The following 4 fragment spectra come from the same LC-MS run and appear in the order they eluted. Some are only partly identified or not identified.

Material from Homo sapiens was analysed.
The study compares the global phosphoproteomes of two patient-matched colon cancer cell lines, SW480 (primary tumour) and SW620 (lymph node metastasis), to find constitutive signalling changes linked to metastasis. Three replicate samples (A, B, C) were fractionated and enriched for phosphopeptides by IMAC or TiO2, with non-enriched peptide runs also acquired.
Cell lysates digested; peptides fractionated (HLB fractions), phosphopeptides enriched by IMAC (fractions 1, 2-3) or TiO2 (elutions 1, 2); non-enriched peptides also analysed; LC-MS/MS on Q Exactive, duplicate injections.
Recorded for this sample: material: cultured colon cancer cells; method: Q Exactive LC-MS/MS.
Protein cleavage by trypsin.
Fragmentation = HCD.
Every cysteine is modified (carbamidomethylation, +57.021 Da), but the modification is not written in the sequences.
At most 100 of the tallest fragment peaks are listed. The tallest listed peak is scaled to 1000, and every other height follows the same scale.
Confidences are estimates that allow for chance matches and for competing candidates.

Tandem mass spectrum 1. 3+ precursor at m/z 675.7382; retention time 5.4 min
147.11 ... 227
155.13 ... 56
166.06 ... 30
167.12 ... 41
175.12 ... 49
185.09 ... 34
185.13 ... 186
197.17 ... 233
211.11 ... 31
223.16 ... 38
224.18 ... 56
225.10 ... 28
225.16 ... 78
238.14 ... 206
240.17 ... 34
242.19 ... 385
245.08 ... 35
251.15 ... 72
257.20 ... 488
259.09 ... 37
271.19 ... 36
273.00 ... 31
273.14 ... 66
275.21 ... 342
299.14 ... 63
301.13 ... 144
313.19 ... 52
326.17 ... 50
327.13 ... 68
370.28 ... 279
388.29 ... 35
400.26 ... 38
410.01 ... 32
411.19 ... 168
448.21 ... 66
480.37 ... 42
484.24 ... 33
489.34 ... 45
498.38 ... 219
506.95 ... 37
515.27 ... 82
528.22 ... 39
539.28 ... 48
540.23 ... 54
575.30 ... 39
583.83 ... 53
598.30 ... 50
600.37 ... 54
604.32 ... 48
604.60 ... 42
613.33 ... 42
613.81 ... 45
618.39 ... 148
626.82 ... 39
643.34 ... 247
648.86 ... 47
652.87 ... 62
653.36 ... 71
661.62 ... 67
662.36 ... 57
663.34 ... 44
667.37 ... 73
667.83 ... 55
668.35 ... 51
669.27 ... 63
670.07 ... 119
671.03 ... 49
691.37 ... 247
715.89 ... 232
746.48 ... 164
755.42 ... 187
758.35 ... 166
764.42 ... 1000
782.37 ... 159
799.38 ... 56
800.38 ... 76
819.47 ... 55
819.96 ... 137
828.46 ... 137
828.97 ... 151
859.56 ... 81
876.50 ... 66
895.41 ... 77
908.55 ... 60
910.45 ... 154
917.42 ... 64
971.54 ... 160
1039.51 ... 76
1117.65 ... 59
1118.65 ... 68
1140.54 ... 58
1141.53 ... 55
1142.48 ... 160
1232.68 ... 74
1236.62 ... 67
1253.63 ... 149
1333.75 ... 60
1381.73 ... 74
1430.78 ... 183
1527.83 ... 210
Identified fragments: 147.11 -> y1+, 275.21 -> y2+, 388.29 -> y3+, 489.34 -> y4+, 618.39 -> y5+, 746.48 -> y6+, 859.56 -> y7+, 1117.65 -> y9+, 1232.68 -> y10+, 667.37 -> y11++, 1430.78 -> y12+, 715.89 -> y12++, 1527.83 -> y13+, 764.42 -> y13++, 828.46 -> y14++, 242.19 -> b2+, 370.28 -> b3+, 498.38 -> b4+, 908.55 -> b8+, 583.83 -> b10++, 819.47 -> b14++, 257.20 -> y2-H2O+, 600.37 -> y5-H2O+, 755.42 -> y13-H2O++, 819.96 -> y14-NH3++, 224.18 -> b2-H2O+, 225.16 -> b2-NH3+, 480.37 -> b4-H2O+, 670.07 -> parent-NH3+++, 245.08 -> int DE, 259.09 -> int EE, 411.19 -> int PPTD, 828.97 -> y14++ isotope, 1118.65 -> y9+ isotope
Call: KLKKPPTDEELKETIKK
Probability correct: 99%
Not ruled out: -
Calculated mass: 2024.1881 Da; Cleavages seen: 14 of 16; Taxon: Homo sapiens; Observed mass: 2024.193 Da

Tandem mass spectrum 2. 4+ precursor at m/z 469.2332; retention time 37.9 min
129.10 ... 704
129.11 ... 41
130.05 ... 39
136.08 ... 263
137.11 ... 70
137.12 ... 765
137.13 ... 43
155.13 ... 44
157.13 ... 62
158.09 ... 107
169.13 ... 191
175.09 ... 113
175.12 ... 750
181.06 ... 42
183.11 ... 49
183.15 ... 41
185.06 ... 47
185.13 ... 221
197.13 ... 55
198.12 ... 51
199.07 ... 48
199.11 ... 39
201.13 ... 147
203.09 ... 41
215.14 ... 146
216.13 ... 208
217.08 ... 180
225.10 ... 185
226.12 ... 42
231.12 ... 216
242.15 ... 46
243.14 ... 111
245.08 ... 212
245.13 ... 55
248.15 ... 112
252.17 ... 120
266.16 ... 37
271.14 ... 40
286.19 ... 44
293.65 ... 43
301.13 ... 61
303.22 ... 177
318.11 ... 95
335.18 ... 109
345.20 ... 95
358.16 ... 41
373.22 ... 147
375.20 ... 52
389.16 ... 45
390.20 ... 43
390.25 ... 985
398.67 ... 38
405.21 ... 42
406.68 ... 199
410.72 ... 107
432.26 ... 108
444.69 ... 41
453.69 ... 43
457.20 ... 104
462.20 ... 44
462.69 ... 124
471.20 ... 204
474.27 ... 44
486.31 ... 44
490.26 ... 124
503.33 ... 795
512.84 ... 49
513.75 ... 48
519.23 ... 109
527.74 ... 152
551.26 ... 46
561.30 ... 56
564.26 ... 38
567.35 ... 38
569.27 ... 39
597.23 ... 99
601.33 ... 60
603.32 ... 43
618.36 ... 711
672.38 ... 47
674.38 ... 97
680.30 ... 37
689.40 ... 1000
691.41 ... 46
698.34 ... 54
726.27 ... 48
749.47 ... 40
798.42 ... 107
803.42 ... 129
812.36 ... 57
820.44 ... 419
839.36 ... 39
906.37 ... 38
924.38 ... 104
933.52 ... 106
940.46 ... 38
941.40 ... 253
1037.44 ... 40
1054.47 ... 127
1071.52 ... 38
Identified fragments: 175.12 -> y1+, 303.22 -> y2+, 390.25 -> y3+, 503.33 -> y4+, 252.17 -> y4++, 618.36 -> y5+, 689.40 -> y6+, 345.20 -> y6++, 820.44 -> y7+, 410.72 -> y7++, 933.52 -> y8+, 216.13 -> b2+, 569.27 -> b5+, 812.36 -> b7+, 406.68 -> b7++, 941.40 -> b8+, 471.20 -> b8++, 1054.47 -> b9+, 527.74 -> b9++, 158.09 -> y1-NH3+, 286.19 -> y2-NH3+, 373.22 -> y3-NH3+, 486.31 -> y4-NH3+, 601.33 -> y5-NH3+, 672.38 -> y6-NH3+, 198.12 -> b2-H2O+, 199.11 -> b2-NH3+, 335.18 -> b3-H2O+, 551.26 -> b5-H2O+, 680.30 -> b6-NH3+, 462.20 -> b8-H2O++, 462.69 -> b8-NH3++, 519.23 -> b9-NH3++, 175.09 -> int MA-CO, 183.11 -> int IS-H2O, 199.07 -> int SE-H2O, 201.13 -> int IS, 203.09 -> int MA, 215.14 -> int EL-CO, 217.08 -> int SE, 225.10 -> int HS, 243.14 -> int EL, 245.08 -> int DE, 245.13 -> int LM, 266.16 -> int KH, 318.11 -> int MAD, 358.16 -> int DEL
Call: SKHSEQDELMADISKR
Probability correct: 65%
Not ruled out: SKHSEQ(deam)NELMADISKR (10%); SKHSEQN(deam)ELMADISKR (10%)
Observed mass: 1872.904 Da

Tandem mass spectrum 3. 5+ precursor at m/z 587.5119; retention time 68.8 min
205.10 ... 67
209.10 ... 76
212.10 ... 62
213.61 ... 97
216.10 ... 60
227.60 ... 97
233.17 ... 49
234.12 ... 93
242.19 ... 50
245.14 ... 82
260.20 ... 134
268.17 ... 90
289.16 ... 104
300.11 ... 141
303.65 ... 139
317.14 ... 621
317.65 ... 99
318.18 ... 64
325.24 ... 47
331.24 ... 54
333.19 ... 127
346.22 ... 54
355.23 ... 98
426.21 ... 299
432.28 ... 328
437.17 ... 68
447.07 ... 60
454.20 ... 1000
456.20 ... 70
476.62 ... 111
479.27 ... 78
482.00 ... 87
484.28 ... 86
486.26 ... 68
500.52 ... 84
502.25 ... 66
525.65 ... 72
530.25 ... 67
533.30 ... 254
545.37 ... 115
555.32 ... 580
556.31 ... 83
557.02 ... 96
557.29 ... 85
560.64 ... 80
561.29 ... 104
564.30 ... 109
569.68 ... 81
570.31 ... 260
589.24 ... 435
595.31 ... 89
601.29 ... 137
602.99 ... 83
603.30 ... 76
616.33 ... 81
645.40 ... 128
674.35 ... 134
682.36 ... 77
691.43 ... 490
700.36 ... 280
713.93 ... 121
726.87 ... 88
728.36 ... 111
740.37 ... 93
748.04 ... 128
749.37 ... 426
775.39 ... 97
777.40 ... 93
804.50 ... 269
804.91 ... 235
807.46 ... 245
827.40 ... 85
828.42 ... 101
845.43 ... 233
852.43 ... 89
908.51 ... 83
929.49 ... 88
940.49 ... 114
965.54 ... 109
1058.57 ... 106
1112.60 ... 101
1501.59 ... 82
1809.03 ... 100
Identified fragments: 260.20 -> y2+, 331.24 -> y3+, 432.28 -> y4+, 545.37 -> y5+, 807.46 -> y7+, 908.51 -> y8+, 965.54 -> y9+, 1112.60 -> y10+, 317.14 -> b2+, 454.20 -> b3+, 227.60 -> b3++, 804.91 -> b14++, 748.04 -> b20+++, 242.19 -> y2-H2O+, 300.11 -> b2-NH3+, 437.17 -> b3-NH3+, 317.65 -> b5-H2O++, 426.21 -> a3+, 216.10 -> int TGG
Call: CRHPTGGSFIRPNKVNFGTDFLTAIK
Probability correct: 90%
Not ruled out: -
Calculated mass: 2932.5130 Da; Cleavages seen: 12 of 25; Taxon: Homo sapiens; Observed mass: 2932.523 Da

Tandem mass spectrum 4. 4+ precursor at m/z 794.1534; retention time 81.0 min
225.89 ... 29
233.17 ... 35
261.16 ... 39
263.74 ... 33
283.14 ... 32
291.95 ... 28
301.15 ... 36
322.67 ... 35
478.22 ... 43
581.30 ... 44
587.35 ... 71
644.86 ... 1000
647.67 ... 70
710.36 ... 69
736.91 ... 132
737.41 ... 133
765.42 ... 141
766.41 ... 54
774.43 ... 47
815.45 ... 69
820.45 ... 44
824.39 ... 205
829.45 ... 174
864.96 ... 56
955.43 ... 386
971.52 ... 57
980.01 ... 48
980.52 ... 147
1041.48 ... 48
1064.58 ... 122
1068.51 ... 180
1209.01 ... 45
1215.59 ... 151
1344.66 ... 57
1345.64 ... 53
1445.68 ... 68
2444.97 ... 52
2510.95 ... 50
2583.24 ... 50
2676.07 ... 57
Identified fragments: 581.30 -> y4+, 710.36 -> y5+, 824.39 -> y6+, 955.43 -> y7+, 478.22 -> y7++, 1068.51 -> y8+, 1215.59 -> y9+, 1445.68 -> y11+, 587.35 -> b9++, 644.86 -> b10++, 736.91 -> b12++, 765.42 -> b13++, 829.45 -> b14++, 864.96 -> b15++, 980.01 -> b17++, 2583.24 -> y22-NH3+, 820.45 -> b14-H2O++, 233.17 -> int FI-CO, 261.16 -> int FI, 737.41 -> b12++ isotope
Call: RFNRYPLIIDPSGQATEFIMNEYKDR
Probability correct: 90%
Not ruled out: -
Calculated mass: 3172.5764 Da; Cleavages seen: 12 of 25; Taxon: Homo sapiens; Observed mass: 3172.584 Da